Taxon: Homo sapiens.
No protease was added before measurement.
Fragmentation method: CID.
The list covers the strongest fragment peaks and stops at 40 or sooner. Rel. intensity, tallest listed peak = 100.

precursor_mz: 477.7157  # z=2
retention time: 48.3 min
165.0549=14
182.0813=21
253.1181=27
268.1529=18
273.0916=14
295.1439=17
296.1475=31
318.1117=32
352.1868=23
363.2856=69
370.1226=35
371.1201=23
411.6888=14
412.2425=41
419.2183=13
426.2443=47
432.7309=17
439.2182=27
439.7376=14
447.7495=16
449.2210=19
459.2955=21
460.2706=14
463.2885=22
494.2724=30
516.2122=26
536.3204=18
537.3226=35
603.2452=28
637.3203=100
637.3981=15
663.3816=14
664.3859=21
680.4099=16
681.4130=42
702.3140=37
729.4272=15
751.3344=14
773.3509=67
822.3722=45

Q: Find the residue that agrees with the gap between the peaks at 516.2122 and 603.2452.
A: Delta = 87.0330; match: serine (S) (residue mass 87.0320).

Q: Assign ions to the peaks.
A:
mz,ion
182.0813,y1 +Y
253.1181,y2 +A
352.1868,y3 +V
439.2182,y4 +S
637.3203,y6 +PT
318.1117,b3 +GEM
516.2122,b5 +PT
603.2452,b6 +S
702.3140,b7 +V
773.3509,b8 +A

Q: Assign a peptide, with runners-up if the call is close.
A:
* GEMPTSVAY	confident

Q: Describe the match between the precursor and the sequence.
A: The calculated m/z comes out at 477.7155, for an error of +0.4 ppm.